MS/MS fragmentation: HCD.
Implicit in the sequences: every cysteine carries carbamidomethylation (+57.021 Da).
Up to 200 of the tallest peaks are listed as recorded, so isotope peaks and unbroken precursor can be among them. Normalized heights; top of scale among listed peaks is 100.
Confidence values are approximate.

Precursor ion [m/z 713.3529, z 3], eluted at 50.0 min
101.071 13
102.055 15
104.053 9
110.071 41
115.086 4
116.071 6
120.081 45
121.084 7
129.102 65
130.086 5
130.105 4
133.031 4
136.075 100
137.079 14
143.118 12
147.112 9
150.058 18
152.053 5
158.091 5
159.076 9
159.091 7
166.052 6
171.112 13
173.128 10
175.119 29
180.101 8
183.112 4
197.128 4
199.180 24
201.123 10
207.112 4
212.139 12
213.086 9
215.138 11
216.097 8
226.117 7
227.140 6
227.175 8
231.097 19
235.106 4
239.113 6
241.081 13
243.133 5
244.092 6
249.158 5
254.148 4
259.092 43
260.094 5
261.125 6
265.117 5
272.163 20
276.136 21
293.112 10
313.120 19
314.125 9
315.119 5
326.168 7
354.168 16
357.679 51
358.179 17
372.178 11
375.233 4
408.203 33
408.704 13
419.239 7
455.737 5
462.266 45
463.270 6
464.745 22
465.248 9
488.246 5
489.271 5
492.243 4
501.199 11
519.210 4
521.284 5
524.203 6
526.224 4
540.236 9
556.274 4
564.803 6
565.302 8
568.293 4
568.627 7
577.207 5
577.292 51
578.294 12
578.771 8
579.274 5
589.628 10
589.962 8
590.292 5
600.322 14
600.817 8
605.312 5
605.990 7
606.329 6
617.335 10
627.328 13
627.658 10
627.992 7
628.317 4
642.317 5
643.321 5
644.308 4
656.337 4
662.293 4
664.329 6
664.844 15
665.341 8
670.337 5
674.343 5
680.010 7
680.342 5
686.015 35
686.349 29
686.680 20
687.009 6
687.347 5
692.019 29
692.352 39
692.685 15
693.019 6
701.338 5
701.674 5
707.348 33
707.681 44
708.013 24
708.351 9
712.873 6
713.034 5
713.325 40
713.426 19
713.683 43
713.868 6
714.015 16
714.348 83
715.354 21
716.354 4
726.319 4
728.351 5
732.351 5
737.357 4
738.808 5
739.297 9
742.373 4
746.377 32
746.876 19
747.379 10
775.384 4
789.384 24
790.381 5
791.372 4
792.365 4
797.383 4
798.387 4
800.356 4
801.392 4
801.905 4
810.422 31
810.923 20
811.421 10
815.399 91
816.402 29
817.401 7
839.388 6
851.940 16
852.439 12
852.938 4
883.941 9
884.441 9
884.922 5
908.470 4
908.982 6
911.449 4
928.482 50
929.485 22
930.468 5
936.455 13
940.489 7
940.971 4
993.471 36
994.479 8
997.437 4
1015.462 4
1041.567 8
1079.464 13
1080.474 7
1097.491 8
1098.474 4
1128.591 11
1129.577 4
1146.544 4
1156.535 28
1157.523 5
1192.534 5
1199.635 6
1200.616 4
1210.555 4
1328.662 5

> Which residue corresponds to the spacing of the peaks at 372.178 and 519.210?
The gap amounts to 147.032; the matching residue is methionine (M) with oxidation at residue mass 147.035.

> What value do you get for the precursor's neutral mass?
The m/z less the proton mass (1.00728), all multiplied by 3, is 2137.037 Da.

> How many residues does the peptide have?
It contains 18 residues.

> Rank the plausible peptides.
EEIM(ox)KYEASILTHDSSIR (99%)

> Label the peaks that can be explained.
* 102.055 = a(1)+
* 104.053 = M immonium
* 110.071 = H immonium
* 136.075 = Y immonium
* 137.079 = Y immonium isotope
* 158.091 = y(1)-NH3+
* 159.076 = int AS
* 173.128 = int SI-CO
* 175.119 = y(1)+
* 183.112 = int SI-H2O
* 197.128 = int LT-H2O
* 199.180 = int IL-CO
* 201.123 = int SI
* 215.138 = int LT
* 227.175 = int IL
* 231.097 = a(2)+
* 239.113 = int TH
* 241.081 = b(2)-H2O+
* 243.133 = int EI
* 259.092 = b(2)+
* 260.094 = b(2)+ isotope
* 261.125 = int IM(ox)
* 265.117 = int YE-CO
* 276.136 = int M(ox)K
* 293.112 = int YE
* 354.168 = b(3)-H2O+
* 357.679 = y(6)++
* 358.179 = y(6)++ isotope
* 372.178 = b(3)+
* 375.233 = y(3)+
* 408.203 = y(7)++
* 408.704 = y(7)++ isotope
* 455.737 = y(8)-H2O++
* 462.266 = y(4)+
* 463.270 = y(4)+ isotope
* 464.745 = y(8)++
* 465.248 = y(8)++ isotope
* 492.243 = int KYEA
* 501.199 = b(4)-H2O+
* 519.210 = b(4)+
* 521.284 = y(9)++
* 540.236 = b(9)-H2O++
* 564.803 = y(10)++
* 565.302 = y(10)++ isotope
* 577.292 = y(5)+
* 578.294 = y(5)+ isotope
* 589.628 = y(15)+++
* 589.962 = y(15)+++ isotope
* 590.292 = y(15)+++ 2nd isotope
* 600.322 = y(11)++
* 627.328 = y(16)+++
* 627.658 = y(16)+++ isotope
* 627.992 = y(16)+++ 2nd isotope
* 664.844 = y(12)++
* 665.341 = y(12)++ isotope
* 670.337 = y(17)+++
* 692.019 = precursor-CH4SO+++
* 692.352 = precursor-CH4SO+++ isotope
* 692.685 = precursor-CH4SO+++ 2nd isotope
* 693.019 = precursor-CH4SO+++ 3rd isotope
* 707.348 = precursor-H2O+++
* 707.681 = precursor-H2O+++ isotope
* 708.013 = precursor-H2O+++ 2nd isotope
* 708.351 = precursor-H2O+++ 3rd isotope
* 746.377 = y(13)++
* 746.876 = y(13)++ isotope
* 747.379 = y(13)++ 2nd isotope
* 792.365 = b(6)-H2O+
* 797.383 = y(7)-H2O+
* 798.387 = y(7)-H2O+ isotope
* 801.905 = y(14)-NH3++
* 810.422 = y(14)++
* 810.923 = y(14)++ isotope
* 811.421 = y(14)++ 2nd isotope
* 815.399 = y(7)+
* 816.402 = y(7)+ isotope
* 817.401 = y(7)+ 2nd isotope
* 851.940 = y(15)-CH4SO++
* 852.439 = y(15)-CH4SO++ isotope
* 852.938 = y(15)-CH4SO++ 2nd isotope
* 883.941 = y(15)++
* 884.441 = y(15)++ isotope
* 911.449 = y(8)-NH3+
* 928.482 = y(8)+
* 929.485 = y(8)+ isotope
* 940.489 = y(16)++
* 1041.567 = y(9)+
* 1079.464 = b(9)-H2O+
* 1080.474 = b(9)-H2O+ isotope
* 1128.591 = y(10)+
* 1199.635 = y(11)+
* 1210.555 = b(10)+